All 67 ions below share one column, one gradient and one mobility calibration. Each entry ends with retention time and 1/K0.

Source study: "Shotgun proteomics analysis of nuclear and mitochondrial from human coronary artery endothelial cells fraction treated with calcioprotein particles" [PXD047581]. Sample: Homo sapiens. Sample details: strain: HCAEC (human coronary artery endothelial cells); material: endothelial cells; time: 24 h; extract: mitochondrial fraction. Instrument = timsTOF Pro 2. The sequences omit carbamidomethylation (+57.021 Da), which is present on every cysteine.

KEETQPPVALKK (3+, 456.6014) RT 8.9 min; 1/K0 = 0.744
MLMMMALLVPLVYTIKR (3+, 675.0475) RT 54.1 min; 1/K0 = 0.980
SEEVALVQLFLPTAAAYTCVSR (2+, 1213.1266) RT 52.4 min; 1/K0 = 1.346
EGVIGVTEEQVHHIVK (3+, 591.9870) RT 26.5 min; 1/K0 = 0.839
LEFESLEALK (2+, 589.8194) RT 36.8 min; 1/K0 = 0.902
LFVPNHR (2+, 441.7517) RT 10.7 min; 1/K0 = 0.799
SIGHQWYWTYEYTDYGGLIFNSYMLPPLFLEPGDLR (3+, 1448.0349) RT 54.2 min; 1/K0 = 1.222
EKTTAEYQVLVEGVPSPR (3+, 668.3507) RT 30.3 min; 1/K0 = 0.945
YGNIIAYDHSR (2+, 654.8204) RT 14.7 min; 1/K0 = 0.977
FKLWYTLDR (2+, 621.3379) RT 33.8 min; 1/K0 = 0.921
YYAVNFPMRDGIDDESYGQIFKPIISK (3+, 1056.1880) RT 46.0 min; 1/K0 = 1.080
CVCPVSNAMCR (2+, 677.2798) RT 14.5 min; 1/K0 = 0.961
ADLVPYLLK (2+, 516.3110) RT 39.3 min; 1/K0 = 0.846
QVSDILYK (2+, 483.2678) RT 18.5 min; 1/K0 = 0.823
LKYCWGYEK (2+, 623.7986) RT 16.7 min; 1/K0 = 0.933
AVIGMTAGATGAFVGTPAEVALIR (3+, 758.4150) RT 47.8 min; 1/K0 = 1.051
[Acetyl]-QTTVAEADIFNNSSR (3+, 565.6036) RT 25.6 min; 1/K0 = 0.856
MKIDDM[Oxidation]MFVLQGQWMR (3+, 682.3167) RT 46.9 min; 1/K0 = 0.855
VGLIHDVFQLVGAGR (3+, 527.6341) RT 45.4 min; 1/K0 = 0.816
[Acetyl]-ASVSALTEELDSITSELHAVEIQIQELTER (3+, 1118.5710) RT 54.6 min; 1/K0 = 1.187
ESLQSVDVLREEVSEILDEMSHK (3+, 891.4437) RT 52.1 min; 1/K0 = 1.104
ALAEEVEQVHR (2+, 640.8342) RT 14.1 min; 1/K0 = 0.962
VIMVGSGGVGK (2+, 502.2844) RT 16.5 min; 1/K0 = 0.830
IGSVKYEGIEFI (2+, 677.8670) RT 40.9 min; 1/K0 = 0.966
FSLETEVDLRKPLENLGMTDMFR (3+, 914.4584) RT 48.8 min; 1/K0 = 1.063
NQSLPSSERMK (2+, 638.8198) RT 25.6 min; 1/K0 = 0.926
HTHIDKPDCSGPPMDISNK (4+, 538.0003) RT 12.7 min; 1/K0 = 0.800
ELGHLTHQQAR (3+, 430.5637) RT 7.5 min; 1/K0 = 0.755
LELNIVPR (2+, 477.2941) RT 30.8 min; 1/K0 = 0.810
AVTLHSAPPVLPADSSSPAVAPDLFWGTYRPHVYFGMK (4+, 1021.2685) RT 46.9 min; 1/K0 = 1.103
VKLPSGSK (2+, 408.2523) RT 7.9 min; 1/K0 = 0.750
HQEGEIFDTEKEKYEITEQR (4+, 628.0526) RT 19.7 min; 1/K0 = 0.867
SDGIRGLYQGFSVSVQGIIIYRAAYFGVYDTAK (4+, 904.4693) RT 51.2 min; 1/K0 = 1.112
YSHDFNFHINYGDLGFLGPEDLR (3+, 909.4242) RT 46.5 min; 1/K0 = 0.983
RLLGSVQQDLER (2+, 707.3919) RT 19.8 min; 1/K0 = 0.976
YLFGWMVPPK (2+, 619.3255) RT 45.5 min; 1/K0 = 0.914
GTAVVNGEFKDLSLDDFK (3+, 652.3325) RT 38.1 min; 1/K0 = 0.909
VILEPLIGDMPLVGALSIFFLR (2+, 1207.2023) RT 54.6 min; 1/K0 = 1.312
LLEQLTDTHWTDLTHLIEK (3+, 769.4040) RT 47.0 min; 1/K0 = 1.017
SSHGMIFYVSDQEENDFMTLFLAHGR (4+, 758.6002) RT 50.3 min; 1/K0 = 0.953
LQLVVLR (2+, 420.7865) RT 30.9 min; 1/K0 = 0.780
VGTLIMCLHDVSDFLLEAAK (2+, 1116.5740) RT 52.4 min; 1/K0 = 1.333
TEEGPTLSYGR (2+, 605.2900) RT 15.4 min; 1/K0 = 0.893
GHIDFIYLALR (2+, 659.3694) RT 41.7 min; 1/K0 = 0.971
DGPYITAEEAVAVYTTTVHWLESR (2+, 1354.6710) RT 53.6 min; 1/K0 = 1.466
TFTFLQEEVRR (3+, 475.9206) RT 27.0 min; 1/K0 = 0.779
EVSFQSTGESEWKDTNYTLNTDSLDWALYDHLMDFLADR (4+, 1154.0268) RT 53.0 min; 1/K0 = 1.065
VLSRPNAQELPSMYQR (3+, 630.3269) RT 22.4 min; 1/K0 = 0.833
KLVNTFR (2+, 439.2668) RT 9.8 min; 1/K0 = 0.795
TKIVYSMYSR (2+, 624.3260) RT 14.9 min; 1/K0 = 0.942
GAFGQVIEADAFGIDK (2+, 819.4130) RT 42.2 min; 1/K0 = 1.088
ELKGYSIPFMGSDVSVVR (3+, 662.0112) RT 41.6 min; 1/K0 = 0.875
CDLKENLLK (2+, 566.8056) RT 16.0 min; 1/K0 = 0.913
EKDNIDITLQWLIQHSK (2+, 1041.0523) RT 44.1 min; 1/K0 = 1.288
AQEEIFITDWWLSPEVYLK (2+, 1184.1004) RT 53.2 min; 1/K0 = 1.309
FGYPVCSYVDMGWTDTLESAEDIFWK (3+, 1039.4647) RT 54.0 min; 1/K0 = 1.103
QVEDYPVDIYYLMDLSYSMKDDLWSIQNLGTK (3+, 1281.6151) RT 53.7 min; 1/K0 = 1.201
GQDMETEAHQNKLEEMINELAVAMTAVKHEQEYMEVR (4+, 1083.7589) RT 51.1 min; 1/K0 = 1.182
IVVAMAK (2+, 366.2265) RT 13.9 min; 1/K0 = 0.723
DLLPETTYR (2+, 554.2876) RT 26.0 min; 1/K0 = 0.866
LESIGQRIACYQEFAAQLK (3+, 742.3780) RT 34.8 min; 1/K0 = 0.904
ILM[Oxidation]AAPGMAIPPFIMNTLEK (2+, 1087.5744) RT 51.8 min; 1/K0 = 1.239
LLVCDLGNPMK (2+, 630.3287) RT 32.0 min; 1/K0 = 0.926
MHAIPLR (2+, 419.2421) RT 11.9 min; 1/K0 = 0.798
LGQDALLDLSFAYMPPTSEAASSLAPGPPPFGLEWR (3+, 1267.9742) RT 53.9 min; 1/K0 = 1.211
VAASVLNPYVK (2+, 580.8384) RT 24.8 min; 1/K0 = 0.932
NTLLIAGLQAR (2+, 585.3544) RT 32.1 min; 1/K0 = 0.952